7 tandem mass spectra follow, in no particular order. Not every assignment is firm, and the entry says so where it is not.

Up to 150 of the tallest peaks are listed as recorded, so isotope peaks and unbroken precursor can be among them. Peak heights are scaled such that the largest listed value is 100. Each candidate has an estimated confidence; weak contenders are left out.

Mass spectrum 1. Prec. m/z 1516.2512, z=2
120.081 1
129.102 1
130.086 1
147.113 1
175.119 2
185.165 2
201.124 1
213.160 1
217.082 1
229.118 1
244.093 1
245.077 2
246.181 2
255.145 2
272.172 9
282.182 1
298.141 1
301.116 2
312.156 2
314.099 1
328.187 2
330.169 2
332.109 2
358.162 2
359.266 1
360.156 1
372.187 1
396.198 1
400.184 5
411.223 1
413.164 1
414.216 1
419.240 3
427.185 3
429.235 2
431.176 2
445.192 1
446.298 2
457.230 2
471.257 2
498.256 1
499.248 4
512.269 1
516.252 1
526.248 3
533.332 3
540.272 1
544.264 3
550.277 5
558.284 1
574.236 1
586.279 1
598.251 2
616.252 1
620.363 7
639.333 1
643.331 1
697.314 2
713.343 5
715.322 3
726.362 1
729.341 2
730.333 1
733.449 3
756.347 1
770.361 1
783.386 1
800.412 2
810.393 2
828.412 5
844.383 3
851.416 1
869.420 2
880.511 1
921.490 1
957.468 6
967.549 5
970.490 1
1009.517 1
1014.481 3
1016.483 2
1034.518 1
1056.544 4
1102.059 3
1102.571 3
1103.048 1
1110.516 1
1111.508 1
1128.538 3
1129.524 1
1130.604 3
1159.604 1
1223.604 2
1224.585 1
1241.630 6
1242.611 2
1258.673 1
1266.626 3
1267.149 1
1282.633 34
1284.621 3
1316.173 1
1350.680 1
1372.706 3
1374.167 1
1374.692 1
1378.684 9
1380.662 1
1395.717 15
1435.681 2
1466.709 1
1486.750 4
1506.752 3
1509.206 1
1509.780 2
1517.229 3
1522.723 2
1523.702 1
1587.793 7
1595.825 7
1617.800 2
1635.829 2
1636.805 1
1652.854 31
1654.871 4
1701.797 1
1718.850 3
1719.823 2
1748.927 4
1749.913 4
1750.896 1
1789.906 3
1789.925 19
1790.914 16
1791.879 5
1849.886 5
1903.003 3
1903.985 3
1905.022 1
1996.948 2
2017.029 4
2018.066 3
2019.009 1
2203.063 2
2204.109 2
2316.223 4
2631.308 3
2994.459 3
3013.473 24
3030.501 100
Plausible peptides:
1. VGQDVSEIWNIHGSILPEVLMYMFPR isolated at M+1 | 0.90
Chemical formula: C139H212N34O38S2
Peak labels:
1282.633 y10
1652.854 y14
1790.914 y15 isotope
1395.717 y11
1378.684 b12
272.172 y2
1595.825 y13
957.468 y7
1241.630 b11
828.412 b8
713.343 y5
400.184 b4
550.277 y4
1056.544 y8
1748.927 b16
2316.223 y19
499.248 b5
2017.029 y17
419.240 y3
2631.308 y22
1903.003 y16
1014.481 b9
1789.906 y15
1128.538 b10
844.383 y6
1266.626 y21++
715.322 b7
1102.059 y18++
1102.571 y18++ isotope
1506.752 parent-H2O++
1617.800 b15-H2O
175.119 y1
697.314 b7-H2O
1635.829 b15
301.116 internal GQD
429.235 internal VSEI
330.169 internal SEI
255.145 y2-NH3
1223.604 b11-H2O
471.257 a5
312.156 internal SEI-H2O
1435.681 b13
185.165 internal VL-CO
1522.723 b14
810.393 b8-H2O
800.412 a8
431.176 internal DVSE
1111.508 b10-NH3
120.081 immonium F
213.160 internal VL
1224.585 b11-NH3
229.118 internal EV
129.102 a2
244.093 internal QD
1159.604 b21++
217.082 internal SE
1350.680 a12
1316.173 y22++
414.216 internal IWN
201.124 internal SI
558.284 a6
1110.516 b10-H2O
372.187 a4
586.279 b6

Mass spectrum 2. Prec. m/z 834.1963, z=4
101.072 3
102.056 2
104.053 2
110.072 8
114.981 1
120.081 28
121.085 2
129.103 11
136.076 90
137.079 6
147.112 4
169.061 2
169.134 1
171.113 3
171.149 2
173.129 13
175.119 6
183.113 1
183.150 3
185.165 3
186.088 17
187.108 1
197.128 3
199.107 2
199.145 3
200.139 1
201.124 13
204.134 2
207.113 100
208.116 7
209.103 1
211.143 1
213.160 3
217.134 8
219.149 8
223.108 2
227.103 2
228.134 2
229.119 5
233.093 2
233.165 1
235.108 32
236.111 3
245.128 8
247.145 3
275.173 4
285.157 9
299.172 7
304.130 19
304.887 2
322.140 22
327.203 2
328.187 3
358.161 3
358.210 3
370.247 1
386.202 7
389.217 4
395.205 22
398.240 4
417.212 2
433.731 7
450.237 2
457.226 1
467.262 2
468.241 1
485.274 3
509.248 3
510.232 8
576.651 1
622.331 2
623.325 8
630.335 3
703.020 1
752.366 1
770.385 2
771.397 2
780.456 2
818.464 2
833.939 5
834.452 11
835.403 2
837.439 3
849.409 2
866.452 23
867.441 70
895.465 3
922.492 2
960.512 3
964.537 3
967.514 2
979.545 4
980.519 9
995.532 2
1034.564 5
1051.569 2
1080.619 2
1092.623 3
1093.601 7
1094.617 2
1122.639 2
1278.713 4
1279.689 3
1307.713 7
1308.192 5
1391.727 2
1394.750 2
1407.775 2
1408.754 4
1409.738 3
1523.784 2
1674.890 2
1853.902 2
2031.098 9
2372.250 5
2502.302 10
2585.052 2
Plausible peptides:
1. AYSLGQVIEDVKPFIHQESVIIPFLN(+0.98)GYR | 0.95
Chemical formula: C156H237N37O44 | Error: +3.5 ppm
Peak labels:
207.113 a2
136.076 immonium Y
867.441 y7
235.108 b2
120.081 immonium F
322.140 b3
395.205 y3
304.130 b3-H2O
186.088 internal GQ
201.124 internal SL
173.129 internal SL-CO
2502.302 y21
980.519 y8
285.157 internal GQV
2031.098 y17
110.072 immonium H
623.325 y5
245.128 internal PF
217.134 internal PF-CO
510.232 y4
386.202 internal SLGQ
1093.601 y9
208.116 a2 isotope
299.172 internal LGQ
175.119 y1
137.079 immonium Y isotope
229.119 internal LN(+0.98)
1308.192 y22++
398.240 internal LGQV
1408.754 y12
213.160 internal VI
183.150 internal IP-CO
185.165 internal VI-CO
837.439 y14++
358.161 internal IED
101.072 immonium Q
171.113 internal LG
1279.689 y11
236.111 b2 isotope
967.514 y16++
228.134 internal QV
417.212 b4-H2O
121.085 immonium F isotope
770.385 y6
1391.727 y12-NH3
102.056 immonium E
187.108 internal SV
200.139 internal QV-CO
211.143 internal IP
183.113 internal SL-H2O

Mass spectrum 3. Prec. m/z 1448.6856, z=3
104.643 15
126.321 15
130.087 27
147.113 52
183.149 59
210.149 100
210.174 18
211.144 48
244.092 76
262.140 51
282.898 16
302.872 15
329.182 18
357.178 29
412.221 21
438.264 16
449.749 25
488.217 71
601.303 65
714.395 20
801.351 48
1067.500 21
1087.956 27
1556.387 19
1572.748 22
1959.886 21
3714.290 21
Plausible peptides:
1. AGDLMIITDHINFMGTNPLIGPNEADFGARFPDMSSAYDK isolated at M+2 | 0.85
Chemical formula: C191H289N49O61S3
Peak labels:
244.092 b3
488.217 b5
601.303 b6
183.149 internal PL-CO
147.113 y1
262.140 y2
211.144 internal PL
801.351 y7
357.178 b4
1087.956 y20++
130.087 y1-NH3
1572.748 b14
1067.500 b10
714.395 b7
329.182 a4

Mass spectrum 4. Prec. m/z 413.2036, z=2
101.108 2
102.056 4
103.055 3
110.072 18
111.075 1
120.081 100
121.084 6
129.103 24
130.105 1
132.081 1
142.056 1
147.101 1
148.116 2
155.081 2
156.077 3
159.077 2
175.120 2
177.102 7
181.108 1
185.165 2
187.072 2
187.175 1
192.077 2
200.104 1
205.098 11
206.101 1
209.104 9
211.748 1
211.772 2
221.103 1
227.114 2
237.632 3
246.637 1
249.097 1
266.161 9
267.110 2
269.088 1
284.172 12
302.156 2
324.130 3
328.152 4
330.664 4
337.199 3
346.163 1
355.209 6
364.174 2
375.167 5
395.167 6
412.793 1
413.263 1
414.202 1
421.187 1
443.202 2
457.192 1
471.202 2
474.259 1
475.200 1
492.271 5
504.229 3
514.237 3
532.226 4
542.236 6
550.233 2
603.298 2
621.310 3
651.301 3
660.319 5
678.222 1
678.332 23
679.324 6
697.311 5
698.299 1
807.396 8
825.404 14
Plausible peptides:
1. FGEHAHK | 0.98
Chemical formula: C37H52N12O10 | Error: -0.3 ppm
Peak labels:
120.081 immonium F
129.103 y1-H2O
678.332 y6
110.072 immonium H
825.404 parent
284.172 y2
205.098 b2
209.104 internal HA
266.161 y2-H2O
177.102 a2
542.236 b5
121.084 immonium F isotope
355.209 y3
395.167 internal GEHA
492.271 y4
660.319 y6-H2O
330.664 y6-H2O++
102.056 immonium E
324.130 internal GEH
621.310 y5
514.237 a5
337.199 y3-H2O
159.077 internal GE-CO
302.156 y5-H2O++
101.108 immonium K
471.202 b4
603.298 y5-H2O
443.202 a4
267.110 internal EH
187.072 internal GE
130.105 y1-H2O isotope
246.637 y4++
181.108 internal HA-CO
474.259 y4-H2O
346.163 internal HAH
249.097 internal EH-H2O
206.101 b2 isotope
111.075 immonium H isotope

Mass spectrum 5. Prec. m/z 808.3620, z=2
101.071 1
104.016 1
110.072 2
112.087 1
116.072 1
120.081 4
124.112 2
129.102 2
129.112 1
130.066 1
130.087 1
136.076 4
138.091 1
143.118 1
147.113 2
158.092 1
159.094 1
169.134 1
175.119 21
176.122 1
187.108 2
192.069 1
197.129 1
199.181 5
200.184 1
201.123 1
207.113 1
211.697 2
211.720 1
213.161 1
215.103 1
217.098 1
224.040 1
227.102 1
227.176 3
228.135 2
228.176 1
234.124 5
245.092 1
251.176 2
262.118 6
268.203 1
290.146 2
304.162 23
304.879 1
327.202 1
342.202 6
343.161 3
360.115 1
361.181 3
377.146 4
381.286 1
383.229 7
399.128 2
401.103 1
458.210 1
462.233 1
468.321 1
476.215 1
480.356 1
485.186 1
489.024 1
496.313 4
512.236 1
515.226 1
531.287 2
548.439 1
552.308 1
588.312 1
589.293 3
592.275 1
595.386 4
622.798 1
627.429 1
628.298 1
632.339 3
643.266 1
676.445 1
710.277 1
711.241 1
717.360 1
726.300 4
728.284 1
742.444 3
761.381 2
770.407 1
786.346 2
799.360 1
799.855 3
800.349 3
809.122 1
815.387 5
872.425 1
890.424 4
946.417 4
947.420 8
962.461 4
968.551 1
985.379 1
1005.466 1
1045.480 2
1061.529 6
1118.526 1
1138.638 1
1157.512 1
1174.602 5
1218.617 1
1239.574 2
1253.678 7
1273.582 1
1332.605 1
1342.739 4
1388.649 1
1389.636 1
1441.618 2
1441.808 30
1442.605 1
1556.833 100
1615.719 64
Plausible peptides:
1. NFDVLDEETGLADR + a sodium ion in place of a proton (+21.982 Da) (site open) | 0.90
Peak labels:
1615.719 parent
175.119 y1
262.118 b2
234.124 a2
726.300 b6
377.146 b3
890.424 y8
120.081 immonium F
361.181 y3
799.855 parent-NH3++
589.293 b5
632.339 y6
800.349 parent-NH3++ isotope
1239.574 y11
290.146 y2
761.381 y7
1441.618 b13
531.287 y5
476.215 b4
158.092 y1-NH3
799.360 parent-H2O++
872.425 y8-H2O
176.122 y1 isotope
245.092 b2-NH3
112.087 immonium R-NH3
360.115 b3-NH3
458.210 b4-H2O
129.112 immonium R

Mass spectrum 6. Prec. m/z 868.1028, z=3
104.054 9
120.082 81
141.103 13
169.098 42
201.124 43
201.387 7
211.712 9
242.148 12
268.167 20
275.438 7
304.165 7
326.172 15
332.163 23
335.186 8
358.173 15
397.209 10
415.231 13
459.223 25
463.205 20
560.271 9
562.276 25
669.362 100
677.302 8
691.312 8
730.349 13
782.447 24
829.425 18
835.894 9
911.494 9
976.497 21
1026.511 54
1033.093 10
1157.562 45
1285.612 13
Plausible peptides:
1. DLPAYMVPAVFIQMDELPLTGN(-17.03)GK | 0.70
Peak labels:
669.362 y7
120.082 immonium F
1026.511 y10
1157.562 y11
201.124 a2
169.098 internal PA
459.223 y5
782.447 y8
332.163 internal PAY
268.167 internal VPA
463.205 internal PAYM
358.173 y4
326.172 b3
1285.612 y12
141.103 internal PA-CO
242.148 internal IQ
397.209 b4
104.054 immonium M
911.494 y9
560.271 b5
335.186 y7++
691.312 b6

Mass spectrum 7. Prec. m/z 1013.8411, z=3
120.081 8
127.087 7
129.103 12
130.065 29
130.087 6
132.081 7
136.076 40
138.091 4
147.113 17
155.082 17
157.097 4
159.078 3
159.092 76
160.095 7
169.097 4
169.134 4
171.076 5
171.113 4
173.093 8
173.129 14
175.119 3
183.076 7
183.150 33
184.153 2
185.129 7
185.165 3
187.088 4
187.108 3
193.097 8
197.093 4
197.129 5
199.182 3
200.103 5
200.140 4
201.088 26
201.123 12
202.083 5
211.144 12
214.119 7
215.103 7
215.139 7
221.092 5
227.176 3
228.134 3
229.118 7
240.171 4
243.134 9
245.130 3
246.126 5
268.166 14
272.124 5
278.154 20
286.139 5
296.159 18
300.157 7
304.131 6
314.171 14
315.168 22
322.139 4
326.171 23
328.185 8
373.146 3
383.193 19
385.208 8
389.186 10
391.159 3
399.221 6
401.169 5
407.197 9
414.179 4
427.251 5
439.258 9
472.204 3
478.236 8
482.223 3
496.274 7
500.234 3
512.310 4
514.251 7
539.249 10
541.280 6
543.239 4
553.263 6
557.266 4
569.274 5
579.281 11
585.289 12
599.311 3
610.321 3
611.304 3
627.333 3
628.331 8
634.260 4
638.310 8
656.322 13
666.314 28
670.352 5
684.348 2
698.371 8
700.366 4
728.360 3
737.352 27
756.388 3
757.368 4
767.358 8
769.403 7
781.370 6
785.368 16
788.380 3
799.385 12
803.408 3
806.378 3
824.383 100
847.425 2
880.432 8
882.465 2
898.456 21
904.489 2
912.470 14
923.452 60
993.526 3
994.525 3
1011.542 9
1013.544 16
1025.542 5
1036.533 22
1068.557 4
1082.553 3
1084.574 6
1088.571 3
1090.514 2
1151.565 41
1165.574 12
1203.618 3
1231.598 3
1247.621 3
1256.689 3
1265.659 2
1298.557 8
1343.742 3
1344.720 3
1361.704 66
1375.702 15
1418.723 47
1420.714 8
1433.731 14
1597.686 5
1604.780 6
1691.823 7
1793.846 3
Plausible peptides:
1. EAIADGVELIGYTSWGPIDLISASTAEMK isolated at M+2 | 0.99
Chemical formula: C135H213N31O46S
Peak labels:
824.383 y8
159.092 immonium W
136.076 immonium Y
183.150 internal PI-CO
666.314 y6
737.352 y7
201.088 b2
326.171 internal PID
898.456 b9
278.154 y2
383.193 internal GPID
296.159 b3-H2O
155.082 internal GP
147.113 y1
785.368 b8
1375.702 y13
314.171 b3
173.129 internal IS-CO
268.166 internal GPI
656.322 b7
201.123 internal IS
129.103 y1-H2O
211.144 internal PI
1165.574 y11
579.281 y5
539.249 b6-H2O
389.186 y3-H2O
439.258 internal PIDL
407.197 y3
1011.542 b10
243.134 internal EL
638.310 b7-H2O
478.236 y4
173.093 a2
767.358 b8-H2O
880.432 b9-H2O
385.208 b4
193.097 internal GY-CO
628.331 a7
160.095 immonium W isotope
183.076 b2-H2O
300.157 internal IAD
215.139 internal EL-CO
229.118 internal VE
127.087 internal GP-CO
185.129 internal AI
304.131 internal GYT-H2O
399.221 internal GVEL
130.087 y1-NH3
286.139 internal GVE
401.169 internal DGVE
221.092 internal GY
272.124 internal DGV
1068.557 b11
322.139 internal GYT
157.097 internal GV
171.113 internal IG
806.378 y8-H2O
159.078 internal SA
500.234 b5
994.525 b10-H2O isotope
227.176 internal LI
199.182 internal LI-CO
482.223 b5-H2O
993.526 b10-H2O
184.153 internal PI-CO isotope

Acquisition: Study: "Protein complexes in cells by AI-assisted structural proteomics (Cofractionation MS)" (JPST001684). The sample analysed here came from Bacillus subtilis subsp. subtilis str. 168. The protein sample was treated with trypsin for digestion. Mass spectrometer used: Q Exactive.